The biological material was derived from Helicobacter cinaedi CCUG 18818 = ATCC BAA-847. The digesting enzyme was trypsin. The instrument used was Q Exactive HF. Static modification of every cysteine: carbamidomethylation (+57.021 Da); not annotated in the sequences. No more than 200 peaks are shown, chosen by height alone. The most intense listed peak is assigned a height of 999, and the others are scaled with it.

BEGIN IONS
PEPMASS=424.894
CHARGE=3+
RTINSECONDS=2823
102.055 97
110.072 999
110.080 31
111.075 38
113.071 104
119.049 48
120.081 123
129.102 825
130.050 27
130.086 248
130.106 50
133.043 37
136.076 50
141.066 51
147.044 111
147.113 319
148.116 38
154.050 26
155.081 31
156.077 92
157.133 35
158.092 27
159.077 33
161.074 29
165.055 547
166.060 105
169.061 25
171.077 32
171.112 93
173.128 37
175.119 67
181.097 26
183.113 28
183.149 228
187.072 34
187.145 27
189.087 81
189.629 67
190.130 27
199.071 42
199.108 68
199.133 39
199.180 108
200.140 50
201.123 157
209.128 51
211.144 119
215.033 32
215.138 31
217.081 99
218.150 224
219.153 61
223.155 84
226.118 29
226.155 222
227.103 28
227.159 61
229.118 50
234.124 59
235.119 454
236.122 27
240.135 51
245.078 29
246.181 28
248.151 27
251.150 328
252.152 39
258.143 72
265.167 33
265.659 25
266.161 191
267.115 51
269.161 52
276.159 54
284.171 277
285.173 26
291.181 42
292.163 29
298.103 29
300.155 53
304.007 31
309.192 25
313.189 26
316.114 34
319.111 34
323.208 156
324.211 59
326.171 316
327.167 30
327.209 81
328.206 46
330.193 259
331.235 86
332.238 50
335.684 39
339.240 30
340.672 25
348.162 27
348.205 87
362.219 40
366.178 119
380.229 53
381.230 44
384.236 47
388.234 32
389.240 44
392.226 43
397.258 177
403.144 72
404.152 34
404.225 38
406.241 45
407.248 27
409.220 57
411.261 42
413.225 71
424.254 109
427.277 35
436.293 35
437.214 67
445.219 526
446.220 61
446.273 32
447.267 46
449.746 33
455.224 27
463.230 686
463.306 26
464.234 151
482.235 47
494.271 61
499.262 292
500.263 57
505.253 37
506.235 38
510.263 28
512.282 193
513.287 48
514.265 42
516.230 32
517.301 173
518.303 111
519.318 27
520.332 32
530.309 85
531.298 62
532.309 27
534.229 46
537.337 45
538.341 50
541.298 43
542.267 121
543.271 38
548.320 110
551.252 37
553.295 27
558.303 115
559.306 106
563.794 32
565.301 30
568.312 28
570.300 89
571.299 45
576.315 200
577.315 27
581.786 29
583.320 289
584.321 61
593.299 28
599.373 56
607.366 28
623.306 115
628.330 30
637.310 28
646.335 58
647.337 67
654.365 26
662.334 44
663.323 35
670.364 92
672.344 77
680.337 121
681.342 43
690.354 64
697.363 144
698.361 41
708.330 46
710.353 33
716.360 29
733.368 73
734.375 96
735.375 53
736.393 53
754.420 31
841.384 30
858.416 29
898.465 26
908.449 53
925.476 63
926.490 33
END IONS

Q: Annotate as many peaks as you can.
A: imm(H) = 110.072, y1-H2O = 129.102, b4 = 463.230, b4-H2O = 445.219, b2 = 235.119, y1 = 147.113, internal-PLD = 326.171, y5 = 583.320, y2 = 284.171, b3-H2O = 330.193, y1-NH3 = 130.086, b5 = 576.315, y4 = 512.282, y2-H2O = 266.161, y3 = 397.258, b4 13C = 464.234, y6 = 697.363, y6-NH3 = 680.337, internal-DLH = 366.178, b5-H2O = 558.303, a5 = 548.320, b3 = 348.205, b6-H2O = 672.344, internal-ADLH = 437.214, b6 = 690.354, y8 = 925.476, y4-H2O = 494.271, b4-H2O 13C = 446.220, y5 13C = 584.321, internal-ADL = 300.155, y3-NH3 = 380.229, y8-NH3 = 908.449, y1-H2O 13C = 130.106, y4 13C = 513.287, y6-NH3 13C = 681.342, y6 13C = 698.361, y3++ = 199.133, imm(H) 13C = 111.075, y1 13C = 148.116, b8-H2O = 858.416, y5++ = 292.163, y10++ = 568.312, internal-PLDIN = 553.295, b5 13C = 577.315, b2 13C = 236.122, y2 13C = 285.173, y6-NH3++ = 340.672

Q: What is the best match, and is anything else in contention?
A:
1. HPLDINADLHK (confidence 0.99)
Another precursor seems to contribute: KPTPLSEADIAK/3 at m/z 423.91, with y2 = 218.150, b2 = 226.155, y3 = 331.235, b4 = 424.254, y5 = 517.301, b5 = 537.337, y7 = 733.368